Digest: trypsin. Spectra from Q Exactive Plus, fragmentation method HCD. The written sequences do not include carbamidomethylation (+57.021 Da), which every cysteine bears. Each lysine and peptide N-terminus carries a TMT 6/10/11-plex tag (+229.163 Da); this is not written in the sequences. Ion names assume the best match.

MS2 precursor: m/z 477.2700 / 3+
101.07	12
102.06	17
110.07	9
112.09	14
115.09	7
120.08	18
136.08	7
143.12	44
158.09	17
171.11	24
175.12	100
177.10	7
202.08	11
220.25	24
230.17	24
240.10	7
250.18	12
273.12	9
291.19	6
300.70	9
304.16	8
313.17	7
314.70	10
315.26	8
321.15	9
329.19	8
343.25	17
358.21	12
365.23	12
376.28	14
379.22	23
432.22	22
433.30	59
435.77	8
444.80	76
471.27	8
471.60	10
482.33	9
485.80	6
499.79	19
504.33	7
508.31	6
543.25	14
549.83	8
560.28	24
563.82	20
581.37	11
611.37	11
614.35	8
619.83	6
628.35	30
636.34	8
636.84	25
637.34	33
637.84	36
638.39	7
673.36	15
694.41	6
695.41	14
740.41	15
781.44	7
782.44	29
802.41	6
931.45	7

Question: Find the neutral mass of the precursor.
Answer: Neutral mass = 3 × (m/z − 1.00728) = 1428.788 Da.

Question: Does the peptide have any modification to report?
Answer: The answer is no.

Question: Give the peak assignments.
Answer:
m/z 175.12: y1
m/z 304.16: y2
m/z 432.22: y3
m/z 560.28: y4
m/z 673.36: y5
m/z 802.41: y6
m/z 931.45: y7
m/z 343.25: b1
m/z 250.18: b2^2
m/z 314.70: b3^2
m/z 379.22: b4^2
m/z 435.77: b5^2
m/z 499.79: b6^2
m/z 563.82: b7^2
m/z 628.35: b8^2
m/z 158.09: y1-NH3
m/z 543.25: y4-NH3
m/z 482.33: b2-NH3
m/z 611.37: b3-NH3
m/z 740.41: b4-NH3
m/z 619.83: b8-NH3^2
m/z 315.26: a1
m/z 471.27: precursor-H2O^3
m/z 471.60: precursor-NH3^3
m/z 101.07: Imm-Q
m/z 102.06: Imm-E
m/z 112.09: Imm-R-NH3
m/z 230.17: tag ion

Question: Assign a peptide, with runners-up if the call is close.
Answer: LREELQQER [near certain, 99%]